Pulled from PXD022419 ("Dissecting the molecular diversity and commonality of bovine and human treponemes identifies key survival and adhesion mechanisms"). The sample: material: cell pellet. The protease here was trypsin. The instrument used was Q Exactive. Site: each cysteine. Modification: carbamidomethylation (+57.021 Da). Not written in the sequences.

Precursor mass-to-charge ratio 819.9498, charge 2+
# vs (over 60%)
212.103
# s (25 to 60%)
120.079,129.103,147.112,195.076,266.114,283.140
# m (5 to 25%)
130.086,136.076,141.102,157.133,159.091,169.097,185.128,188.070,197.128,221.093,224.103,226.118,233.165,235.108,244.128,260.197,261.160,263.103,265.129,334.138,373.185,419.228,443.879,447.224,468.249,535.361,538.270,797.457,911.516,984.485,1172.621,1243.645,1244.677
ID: NPALADFLFDKFIK
Match probability: 0.99
Runners-up: none in contention
Precursor error: +2.0 ppm
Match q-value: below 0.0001
Order not fixed by the main ion series: N1-P2, L4-L8, F9-D10, K11-F12
What each peak is: 147.112 (y1+ +K), 260.197 (y2+ +I), 535.361 (y4+ +KF), 797.457 (y6+ +FD), 212.103 (b2+ +NP), 283.140 (b3+ +A), 129.103 (y1-H2O+), 130.086 (y1-NH3+), 195.076 (b2-NH3+), 265.129 (b3-H2O+), 266.114 (b3-NH3+), 141.102 (internal PA-CO), 157.133 (internal AL-CO), 169.097 (internal PA), 185.128 (internal AL), 233.165 (internal FL-CO), 235.108 (internal DF-CO), 244.128 (internal DK), 261.160 (internal FL), 263.103 (internal DF), 334.138 (internal ADF), 447.224 (internal LADF), 538.270 (internal FDKF), 120.079 (F immonium)